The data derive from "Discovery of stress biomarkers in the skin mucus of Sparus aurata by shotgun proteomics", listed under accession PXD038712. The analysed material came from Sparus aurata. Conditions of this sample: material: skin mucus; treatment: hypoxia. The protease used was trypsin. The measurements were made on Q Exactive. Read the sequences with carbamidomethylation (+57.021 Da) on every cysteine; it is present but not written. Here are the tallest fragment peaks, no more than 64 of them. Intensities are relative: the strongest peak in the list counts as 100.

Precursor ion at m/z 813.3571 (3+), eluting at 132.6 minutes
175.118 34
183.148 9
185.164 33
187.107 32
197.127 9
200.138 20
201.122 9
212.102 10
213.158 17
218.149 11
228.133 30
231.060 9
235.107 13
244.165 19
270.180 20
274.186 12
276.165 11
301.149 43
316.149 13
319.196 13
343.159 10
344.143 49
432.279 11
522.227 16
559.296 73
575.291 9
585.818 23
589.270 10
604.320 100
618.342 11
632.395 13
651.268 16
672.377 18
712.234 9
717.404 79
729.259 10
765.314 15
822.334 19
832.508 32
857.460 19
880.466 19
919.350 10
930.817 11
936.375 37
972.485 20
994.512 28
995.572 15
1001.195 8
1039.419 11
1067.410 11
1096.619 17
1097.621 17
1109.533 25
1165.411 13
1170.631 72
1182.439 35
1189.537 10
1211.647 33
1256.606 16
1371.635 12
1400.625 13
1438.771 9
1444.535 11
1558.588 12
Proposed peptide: RYSDENGNMDFDNYIGCLVR
Confidence: 99%
Intensity explained: 39% | Backbone bonds with an ion: 14 of 19 | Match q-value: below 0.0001 | Organism: Sparus aurata | Order not fixed by the main ion series: R1-D4, G16-L18
Peaks accounted for: 175.12 = y1, 274.19 = y2, 604.32 = y5, 717.40 = y6, 880.47 = y7, 994.51 = y8, 1109.53 = y9, 1256.61 = y10, 1371.64 = y11, 522.23 = b4, 651.27 = b5, 765.31 = b6, 822.33 = b7, 936.38 = b8, 1067.41 = b9, 1182.44 = b10, 1444.54 = b12, 1558.59 = b13, 919.35 = b8-NH3, 1165.41 = b10-NH3, 1039.42 = a9